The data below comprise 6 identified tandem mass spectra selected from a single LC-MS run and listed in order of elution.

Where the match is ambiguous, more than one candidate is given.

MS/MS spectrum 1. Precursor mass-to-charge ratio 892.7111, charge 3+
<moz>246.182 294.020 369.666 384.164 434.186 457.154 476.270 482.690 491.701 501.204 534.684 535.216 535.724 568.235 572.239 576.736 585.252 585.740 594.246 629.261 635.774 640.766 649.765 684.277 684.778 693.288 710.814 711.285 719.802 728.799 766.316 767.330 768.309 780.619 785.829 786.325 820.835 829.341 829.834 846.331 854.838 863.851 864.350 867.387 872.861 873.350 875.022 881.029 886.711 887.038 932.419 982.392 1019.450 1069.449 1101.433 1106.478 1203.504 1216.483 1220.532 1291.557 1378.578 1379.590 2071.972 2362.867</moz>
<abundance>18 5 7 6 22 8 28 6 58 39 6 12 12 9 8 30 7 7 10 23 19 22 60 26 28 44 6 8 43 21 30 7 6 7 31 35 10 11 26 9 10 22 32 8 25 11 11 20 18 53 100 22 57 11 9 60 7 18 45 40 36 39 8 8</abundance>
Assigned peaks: y2 +VK 246.182; y4 +TE 476.270; y8 932.419; y9 +S 1019.450; y10 +S 1106.478; y11 +N 1220.532; y12 +A 1291.557; y13 +S 1378.578; b4 501.204; b5 +Q 629.261; b6 +H 766.316; b7²⁺ +T 434.186; b8 +D 982.392; b8²⁺ 491.701; b9²⁺ +S 535.216; b10²⁺ +T 585.740; b11²⁺ +Q 649.765; b12²⁺ +S 693.288; b13²⁺ +A 728.799; b14²⁺ +N 785.829; b15²⁺ +S 829.341; b16²⁺ +S 872.861; y11-NH3 1203.504; b8-H2O²⁺ 482.690; b10-H2O²⁺ 576.736; b11-H2O²⁺ 640.766; b12-H2O²⁺ 684.277; b12-NH3²⁺ 684.778; b13-H2O²⁺ 719.802; b15-NH3²⁺ 820.835; b16-H2O²⁺ 863.851; b16-NH3²⁺ 864.350; precursor-H2O³⁺ 886.711; precursor-NH3³⁺ 887.038; PDED internal 457.154; b14²⁺+i 786.325; y13+i 1379.590
Candidate: NDRDQHTDSTQSANSSPDEDTEVK [high, 99%]
Modifications: none; Chemical formula: C103H162N34O50; Monoisotopic mass: 2675.1179 Da; Species: Homo sapiens; Measured neutral mass: 2675.111 Da

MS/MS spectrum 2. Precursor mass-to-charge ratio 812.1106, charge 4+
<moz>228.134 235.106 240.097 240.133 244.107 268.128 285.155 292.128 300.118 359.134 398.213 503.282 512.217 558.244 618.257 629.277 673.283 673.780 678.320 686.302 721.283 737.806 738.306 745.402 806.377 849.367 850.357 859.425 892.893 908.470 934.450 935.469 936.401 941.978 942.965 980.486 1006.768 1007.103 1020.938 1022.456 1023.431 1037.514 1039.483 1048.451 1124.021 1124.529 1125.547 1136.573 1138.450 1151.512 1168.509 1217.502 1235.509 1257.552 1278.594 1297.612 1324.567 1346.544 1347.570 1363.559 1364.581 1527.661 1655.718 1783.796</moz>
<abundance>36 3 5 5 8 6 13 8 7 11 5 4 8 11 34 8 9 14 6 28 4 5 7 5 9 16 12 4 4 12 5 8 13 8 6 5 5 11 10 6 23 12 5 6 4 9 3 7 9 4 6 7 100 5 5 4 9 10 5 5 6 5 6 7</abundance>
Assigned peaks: y4 398.213; y5 +C[Carbamidomethyl] 558.244; y6 +A 629.277; y7 +G 686.302; y8 +Y 849.367; y9 +S 936.401; y10 +S 1023.431; y10²⁺ 512.217; y11 +D 1138.450; y12 +P 1235.509; y12²⁺ 618.257; y13 +Q 1363.559; y19²⁺ 1020.938; y27³⁺ 1006.768; b2 +NL 228.134; b3 +G 285.155; y12-H2O 1217.502; y13-NH3 1346.544; y13-H2O²⁺ 673.283; y13-NH3²⁺ 673.780; y14-NH3²⁺ 737.806; b3-NH3 268.128; FS internal 235.106; GW internal 244.107; YQ internal 292.128; PDS internal 300.118; GWD internal 359.134; y14-NH3²⁺+i 738.306; y27³⁺+i 1007.103
Candidate: NLGWDFSQEKPSTTYQQPDSSYGAC[Carbamidomethyl]GGHK [fairly high, 90%]
Modifications: carbamidomethylation on C25; Chemical formula: C140H201N39O49S; Monoisotopic mass: 3244.4156 Da; Species: Homo sapiens; Measured neutral mass: 3244.413 Da

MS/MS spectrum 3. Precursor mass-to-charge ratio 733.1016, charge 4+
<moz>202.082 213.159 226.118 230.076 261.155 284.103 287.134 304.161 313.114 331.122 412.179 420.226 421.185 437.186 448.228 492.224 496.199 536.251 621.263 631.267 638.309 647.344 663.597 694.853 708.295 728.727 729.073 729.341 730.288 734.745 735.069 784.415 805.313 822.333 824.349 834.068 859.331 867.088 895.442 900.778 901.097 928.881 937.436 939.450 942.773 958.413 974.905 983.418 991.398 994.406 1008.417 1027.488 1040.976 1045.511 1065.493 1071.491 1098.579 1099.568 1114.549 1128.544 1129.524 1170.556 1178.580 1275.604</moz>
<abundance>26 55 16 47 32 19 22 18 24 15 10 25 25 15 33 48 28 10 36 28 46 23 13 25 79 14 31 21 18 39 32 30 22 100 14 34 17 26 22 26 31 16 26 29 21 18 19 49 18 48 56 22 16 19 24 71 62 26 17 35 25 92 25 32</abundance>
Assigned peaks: y3 +C[Carbamidomethyl]LK 420.226; y5 +NI 647.344; y6 +H 784.415; y8 +DQ 1027.488; y9 +T 1128.544; y10 +F 1275.604; y10²⁺ 638.309; y11²⁺ +L 694.853; y17²⁺ 1045.511; y20³⁺ +C[Carbamidomethyl]IH 834.068; y21³⁺ +V 867.088; y22³⁺ +T 900.778; b2 +ND 230.076; b3 +T 331.122; y7-NH3 895.442; y7-NH3²⁺ 448.228; b3-H2O 313.114; b4-H2O 412.179; a2 202.082
Candidate: NDTVC[Carbamidomethyl]IHKDETDLLFTDQHNIC[Carbamidomethyl]LK [fairly high, 90%]
Modifications: carbamidomethylation on C5 and carbamidomethylation on C22; Chemical formula: C124H197N35O43S2; Monoisotopic mass: 2928.3746 Da; Species: Homo sapiens; Measured neutral mass: 2928.377 Da

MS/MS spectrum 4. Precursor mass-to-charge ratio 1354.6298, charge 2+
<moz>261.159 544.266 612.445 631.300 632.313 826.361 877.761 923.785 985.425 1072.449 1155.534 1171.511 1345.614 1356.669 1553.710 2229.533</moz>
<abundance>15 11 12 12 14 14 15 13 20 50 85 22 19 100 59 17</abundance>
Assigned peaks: y4 544.266; y5 +S 631.300; y8 +GC[Carbamidomethyl]H 985.425; y9 +S 1072.449; y10 +V 1171.511; y13 +PWV 1553.710; b2 +LF 261.159; b10 1155.534; precursor-H2O²⁺ 1345.614
Candidate: LFNISDQHAEPWVVSGC[Carbamidomethyl]HSFYSK [fairly high, 90%]
Modifications: carbamidomethylation on C17; Chemical formula: C123H174N32O36S; Monoisotopic mass: 2707.2489 Da; Species: Homo sapiens; Measured neutral mass: 2707.245 Da

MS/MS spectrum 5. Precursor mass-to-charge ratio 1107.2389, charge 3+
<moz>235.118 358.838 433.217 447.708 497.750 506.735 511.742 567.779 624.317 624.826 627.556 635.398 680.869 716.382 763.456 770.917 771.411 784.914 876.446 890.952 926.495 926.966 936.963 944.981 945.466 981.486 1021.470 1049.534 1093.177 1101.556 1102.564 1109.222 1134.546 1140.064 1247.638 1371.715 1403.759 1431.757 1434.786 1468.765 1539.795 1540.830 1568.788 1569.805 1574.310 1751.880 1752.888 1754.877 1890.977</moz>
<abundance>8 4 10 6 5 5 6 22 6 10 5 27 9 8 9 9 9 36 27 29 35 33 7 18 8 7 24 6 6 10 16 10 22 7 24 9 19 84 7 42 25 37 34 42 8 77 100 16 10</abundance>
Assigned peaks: y5 635.398; y7 +GA 763.456; y12 1371.715; y13 +P 1468.765; y14 +A 1539.795; y16 +PD 1751.880; y16²⁺ 876.446; y17²⁺ +H 944.981; b3 +FER 433.217; b8 1021.470; b9 +I 1134.546; b9²⁺ 567.779; b10 +L 1247.638; b10²⁺ 624.317; b11²⁺ +L 680.869; b12 +A 1431.757; b12²⁺ 716.382; b13²⁺ +H 784.914; b15²⁺ +PD 890.952; a12 1403.759; precursor-NH3³⁺ 1101.556; HP internal 235.118; y16+i 1752.888
Candidate: FERPQYAEILLAHPDAPMSQVYGAPHLLR [fairly high, 90%]
Modifications: none; Chemical formula: C152H231N41O41S; Monoisotopic mass: 3318.6972 Da; Species: Homo sapiens; Measured neutral mass: 3318.695 Da

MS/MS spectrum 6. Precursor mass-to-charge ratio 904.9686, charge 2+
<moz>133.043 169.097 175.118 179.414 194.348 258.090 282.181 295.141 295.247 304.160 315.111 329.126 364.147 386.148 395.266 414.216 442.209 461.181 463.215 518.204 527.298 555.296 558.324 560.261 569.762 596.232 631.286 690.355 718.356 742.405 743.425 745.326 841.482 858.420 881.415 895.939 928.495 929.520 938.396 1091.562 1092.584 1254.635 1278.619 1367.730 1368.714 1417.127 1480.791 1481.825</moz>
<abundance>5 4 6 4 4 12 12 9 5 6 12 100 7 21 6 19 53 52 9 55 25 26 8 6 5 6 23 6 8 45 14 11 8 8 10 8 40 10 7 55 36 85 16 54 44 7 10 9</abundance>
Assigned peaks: y1 +R 175.118; y2 +E 304.160; y6 742.405; y7 +V 841.482; y8 +S 928.495; y9 +Y 1091.562; y10 +Y 1254.635; y11 +L 1367.730; y12 +L 1480.791; b2 +C[Carbamidomethyl]P 258.090; b3 +A 329.126; b4 +L 442.209; b5 +L 555.296; b6 +Y 718.356; b7 +Y 881.415; a1 133.043; a4 414.216; a5 527.298; PA internal 169.097; PAL internal 282.181; PALL internal 395.266; PALLY internal 558.324
Candidate: C[Carbamidomethyl]PALLYYSVPVLEER [high, 99%]
Modifications: carbamidomethylation on C1; Chemical formula: C83H129N19O24S; Monoisotopic mass: 1807.9179 Da; Species: Homo sapiens; Measured neutral mass: 1807.923 Da

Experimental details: Sample from Homo sapiens. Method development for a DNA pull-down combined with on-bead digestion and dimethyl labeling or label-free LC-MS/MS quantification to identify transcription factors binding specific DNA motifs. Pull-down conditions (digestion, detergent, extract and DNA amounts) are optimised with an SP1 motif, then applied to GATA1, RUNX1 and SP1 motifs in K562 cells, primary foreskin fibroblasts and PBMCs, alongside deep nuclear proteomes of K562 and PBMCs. Recorded for this sample: strain: K562; treatment: none (nuclear proteome); extract: nuclear extract, FASP digest; method: label-free, SAX fractionation; fraction: SAX pH 4. The peptides come from proteins digested with trypsin. Peptides were fragmented with HCD.